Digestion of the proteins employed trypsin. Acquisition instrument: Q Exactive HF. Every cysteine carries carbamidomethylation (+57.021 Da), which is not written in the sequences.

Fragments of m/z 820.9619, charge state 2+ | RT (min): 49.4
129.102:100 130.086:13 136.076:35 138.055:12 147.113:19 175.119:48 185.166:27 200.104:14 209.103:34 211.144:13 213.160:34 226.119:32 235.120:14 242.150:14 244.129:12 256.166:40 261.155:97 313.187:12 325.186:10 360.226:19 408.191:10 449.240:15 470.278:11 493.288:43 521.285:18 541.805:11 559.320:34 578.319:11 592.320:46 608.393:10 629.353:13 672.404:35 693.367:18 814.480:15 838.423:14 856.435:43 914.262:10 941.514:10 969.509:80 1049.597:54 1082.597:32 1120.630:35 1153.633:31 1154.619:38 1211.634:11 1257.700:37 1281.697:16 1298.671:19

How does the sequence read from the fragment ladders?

With a charge of 2+, the precursor at m/z 820.9619 amounts to 1639.909 Da as a neutral molecule.

y ions: C-terminus first, starting mass water plus a proton (19.018):
y1 147.113: +128.095 = K
y2 261.155: +114.042 = N
y3 360.226: +99.071 = V
y5 559.320: +199.094 = maybe A + Q; order not shown
y6 672.404: +113.084 = L/I
y(n) 1049.597: +377.193 = a gap of unknown composition
y(n) 1120.630: +71.033 = A
y(n) 1257.700: +137.070 = H
Between the last y ion and the whole peptide (MH+): 383.22 = a gap of unknown composition

b series from the N-terminal end, starting value H+ (1.007):
b(n) 256.166: +255.159 = maybe R + V; order not shown
b(n) 521.285: +265.119 = maybe H + Q; order not shown
b(n) 592.320: +71.035 = A
b(n) 693.367: +101.047 = T
b(n) 856.435: +163.068 = Y
b(n) 969.509: +113.074 = L/I
b(n) 1082.597: +113.088 = L/I
b(n) 1153.633: +71.036 = A
b(n) 1281.697: +128.064 = Q
Mass difference, last b ion to MH+ minus H2O: 341.21 = a gap of unknown composition

Between the cleavages of b 256.166 and y 1257.700, by the precursor mass: 128.06 = Q

The steps fix [255.159]QHATYLLAQVNK, where a mass stands for residues that they leave open. I and L are not distinguished.

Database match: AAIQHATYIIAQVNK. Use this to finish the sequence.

The gap of 255.159 is AAI, calculated 255.158.
Whole peptide: calculated 1639.905 Da, measured 1639.909.

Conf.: 99%
What each peak is: {"y1": 147.11, "y2": 261.16, "y3": 360.23, "y5": 559.32, "y6": 672.40, "y9": 1049.60, "y10": 1120.63, "y11": 1257.70, "y11^2": 629.35, "b3": 256.17, "b5": 521.29, "b6": 592.32, "b7": 693.37, "b8": 856.44, "b9": 969.51, "b10": 1082.60, "b10^2": 541.81, "b11": 1153.63, "b12": 1281.70, "y1-H2O": 129.10, "y1-NH3": 130.09, "y2-NH3": 244.13, "b8-H2O": 838.42, "a5": 493.29, "AQ internal": 200.10, "HA internal": 209.10, "IQ internal": 242.15, "AIQ internal": 313.19, "ATYI internal": 449.24, "Y immonium": 136.08}